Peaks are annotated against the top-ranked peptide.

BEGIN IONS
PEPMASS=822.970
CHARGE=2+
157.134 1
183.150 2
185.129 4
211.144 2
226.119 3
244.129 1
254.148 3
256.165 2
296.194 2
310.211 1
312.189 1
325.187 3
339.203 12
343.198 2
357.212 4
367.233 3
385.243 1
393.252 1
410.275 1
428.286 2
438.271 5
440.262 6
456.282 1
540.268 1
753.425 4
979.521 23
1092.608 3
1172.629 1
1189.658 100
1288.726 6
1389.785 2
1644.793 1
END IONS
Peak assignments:
y11: 1189.658
y9: 979.521
b4-H2O: 339.203
y4: 440.262
y12: 1288.726
b5-H2O: 438.271
b2: 185.129
b4: 357.212
y7: 753.425
int AAT-H2O: 226.119
y10: 1092.608
b3: 256.165
y13: 1389.785
int AATV: 343.198
a5: 428.286
int PL: 211.144
int PL-CO: 183.150
int AAT: 244.129
b5: 456.282
int VPL: 310.211
a2: 157.134
y11-NH3: 1172.629
int PEALE: 540.268
Peptide call: LAATVPLPEALEPAPR - firm, 99%
Modified residues: none | Elemental formula: C75H125N19O22 | Calculated mass: 1643.9247 Da | Share of listed intensity explained: 92% | Cleavages seen: 8 of 15 | Protein: Gamma-soluble NSF attachment protein (LOC113506608, A0A7E5WWM3) | Position in protein: 265-280 | Species: Trichoplusia ni | Measured neutral mass: 1643.925 Da

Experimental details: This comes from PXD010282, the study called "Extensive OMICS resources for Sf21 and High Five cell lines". The study covers Spodoptera frugiperda and Trichoplusia ni. The sample: strain: High Five; material: cells; extract: tryptic peptides, high pH reversed-phase prefractionated; method: MaxQuant Andromeda peak list, HCD FTMS. Digestion enzyme: trypsin. Fragment m/z values are singly charged equivalents where a charge could be assigned, and as recorded otherwise.